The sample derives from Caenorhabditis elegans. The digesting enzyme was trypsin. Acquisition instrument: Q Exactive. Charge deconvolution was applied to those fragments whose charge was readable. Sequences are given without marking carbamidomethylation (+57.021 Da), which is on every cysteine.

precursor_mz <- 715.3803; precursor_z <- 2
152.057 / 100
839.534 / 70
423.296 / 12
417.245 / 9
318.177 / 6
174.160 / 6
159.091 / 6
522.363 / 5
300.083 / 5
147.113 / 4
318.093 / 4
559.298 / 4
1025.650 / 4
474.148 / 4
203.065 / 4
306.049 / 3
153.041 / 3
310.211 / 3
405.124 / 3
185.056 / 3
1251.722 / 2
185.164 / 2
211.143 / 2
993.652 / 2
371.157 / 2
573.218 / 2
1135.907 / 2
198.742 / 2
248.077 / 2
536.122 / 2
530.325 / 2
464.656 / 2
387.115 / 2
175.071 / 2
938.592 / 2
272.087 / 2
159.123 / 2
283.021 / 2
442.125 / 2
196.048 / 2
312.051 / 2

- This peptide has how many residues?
  Residues: 14.

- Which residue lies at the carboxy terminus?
  K, lysine.

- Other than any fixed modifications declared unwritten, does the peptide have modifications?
  Yes, it carries deamidation on N1.

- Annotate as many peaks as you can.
    147.113 y(1)+ +K
  318.177 y(3)+ +GN
  417.245 y(4)+ +V
  530.325 y(5)+ +L
  839.534 y(8)+ +PIV
  938.592 y(9)+ +V
  1025.650 y(10)+ +S
  203.065 b(2)+ +N(+0.98)S
  318.093 b(3)+ +D
  405.124 b(4)+ +S
  185.056 b(2)-H2O+
  300.083 b(3)-H2O+
  387.115 b(4)-H2O+
  474.148 b(5)-H2O+
  573.218 b(6)-H2O+
  175.071 a(2)+
  211.143 internal PI
  310.211 internal VPI
  423.296 internal PIVL
  522.363 internal PIVLV

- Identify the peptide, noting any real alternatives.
  N(+0.98)SDSSVPIVLVGNK (confident)

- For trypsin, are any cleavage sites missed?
  None present.

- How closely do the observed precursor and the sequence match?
  Compared with the calculated m/z (715.3803), the error amounts to 0.0 ppm.